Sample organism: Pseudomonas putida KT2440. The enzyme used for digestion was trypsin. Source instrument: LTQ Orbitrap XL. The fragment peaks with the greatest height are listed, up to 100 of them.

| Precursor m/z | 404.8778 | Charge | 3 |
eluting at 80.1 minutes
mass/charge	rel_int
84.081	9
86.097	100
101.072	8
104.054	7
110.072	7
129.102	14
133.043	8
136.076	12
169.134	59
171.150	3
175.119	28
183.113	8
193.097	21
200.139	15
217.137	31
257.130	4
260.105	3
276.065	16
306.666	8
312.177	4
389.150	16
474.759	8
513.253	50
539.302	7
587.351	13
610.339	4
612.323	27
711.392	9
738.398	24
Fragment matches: 175.119 (y1), 513.253 (y5), 257.130 (y5^2), 612.323 (y6), 306.666 (y6^2), 711.392 (y7), 276.065 (b2), 389.150 (b3), 133.043 (a1), 86.097 (L/I immonium), 110.072 (H immonium)
Proposed sequence: C[Carbamidomethyl]DLIVVGSHGR - 98%
Formula: C50H85N17O16S | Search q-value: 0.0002 | Species: Pseudomonas putida | Stretches of unproven order: C1-D2, G7-G10